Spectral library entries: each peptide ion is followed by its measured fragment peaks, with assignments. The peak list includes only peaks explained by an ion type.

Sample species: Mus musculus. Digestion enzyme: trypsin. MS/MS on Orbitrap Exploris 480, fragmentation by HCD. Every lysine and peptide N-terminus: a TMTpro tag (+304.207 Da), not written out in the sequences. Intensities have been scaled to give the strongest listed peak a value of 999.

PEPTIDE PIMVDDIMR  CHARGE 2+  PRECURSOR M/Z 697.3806
104.054 168 M immonium
112.088 157 R-17 immonium
158.093 169 y1-17
175.120 999 y1
289.134 209 y2-17
305.215 343 cleaved tag
306.160 131 y2
419.245 838 y3
461.172 92 internal MVDD
487.357 106 a2
515.354 233 b2
534.272 706 y4
646.394 210 b3
649.299 87 y5
745.464 80 b4
748.369 80 y6
879.409 119 y7
975.519 264 b6
Chance of being right: 0.99

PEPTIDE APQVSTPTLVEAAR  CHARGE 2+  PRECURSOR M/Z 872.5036
175.119 206 y1
226.119 159 internal PQ
305.215 235 cleaved tag
317.194 172 y3
325.188 77 internal PQV
348.257 355 a1
376.252 840 b1
411.261 37 internal PTLV
446.237 33 y4
540.304 36 internal PTLVE
545.306 59 y5
601.365 117 b3
658.391 33 y6
672.440 38 a4
700.434 79 b4
787.466 54 b5
839.465 93 y8-17
856.491 317 y8
870.505 57 b6-18
888.515 79 b6
957.538 92 y9
985.569 34 b7
1044.572 221 y10
1143.640 148 y11
1271.698 41 y12
1350.740 46 y13-18
1351.726 39 y13-17
1368.752 999 y13
Chance of being right: 0.99

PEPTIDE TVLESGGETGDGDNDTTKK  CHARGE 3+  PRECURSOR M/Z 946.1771
305.214 350 cleaved tag
406.263 850 b1
442.317 60 y2(2+)
451.322 631 y1
477.338 175 a2
487.322 184 b2-18
505.333 932 b2
543.365 389 y4(2+)
590.423 55 a3
600.879 52 y5(2+)
618.418 801 b3
649.386 52 y6-17(2+)
657.901 484 y6(2+)
719.465 136 a4
743.925 586 y8(2+)
747.461 999 b4
801.438 60 y9(2+)
829.949 134 y10(2+)
834.495 366 b5
880.474 116 y11(2+)
883.626 168 y2
891.518 183 b6
940.171 179 prec-18(3+)
948.537 192 b7
984.676 168 y3
1036.527 115 y15-18(2+)
1045.532 151 y15(2+)
1049.578 51 a8
1077.578 406 b8
1085.724 199 y4
1110.056 52 y16(2+)
1178.627 135 b9
1314.793 174 y6
1350.678 463 b11
1486.851 191 y8
1522.724 167 b13
1751.792 138 b15
Chance of being right: 0.99

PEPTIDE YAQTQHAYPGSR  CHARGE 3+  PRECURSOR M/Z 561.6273
101.072 178 Q immonium
110.072 999 H immonium
112.088 58 R-17 immonium
136.076 125 Y immonium
155.082 50 internal PG
158.093 74 y1-17
175.120 270 y1
181.109 60 internal HA-28
209.104 142 internal HA
242.114 27 internal PGS
305.215 87 cleaved tag
372.168 77 internal HAY
394.197 150 y7(2+)
399.200 262 y4-17
416.226 601 y4
440.285 89 a1
468.280 311 b1
517.276 121 b6(2+)
539.318 387 b2
579.291 509 y5
639.382 60 a3
650.328 799 y6
667.378 368 b3
750.414 134 b4-18
768.427 153 b4
787.388 464 y7
868.485 52 a5
878.476 72 b5-18
896.484 251 b5
898.420 63 y8-17
915.446 107 y8
1016.495 118 y9
1215.592 79 y11
Chance of being right: 0.99

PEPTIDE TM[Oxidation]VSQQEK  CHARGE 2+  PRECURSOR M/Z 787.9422
305.215 146 cleaved tag
378.268 96 a1
406.263 238 b1
451.321 302 y1
489.301 159 b2-64
553.300 118 b2
562.354 34 y2-18
580.365 170 y2
588.370 188 b3-64
624.374 51 a3
652.368 76 b3
675.404 109 b4-64
691.396 91 y3-17
708.424 177 y3
739.401 49 b4
755.943 999 prec-64(2+)
803.462 121 b5-64
818.474 34 y4-18
819.456 72 y4-17
836.483 124 y4
867.461 44 b5
905.504 31 y5-18
923.516 275 y5
931.524 125 b6-64
995.517 40 b6
1022.585 77 y6
1060.563 150 b7-64
1105.622 142 y7-64
1124.564 32 b7
Chance of being right: 0.99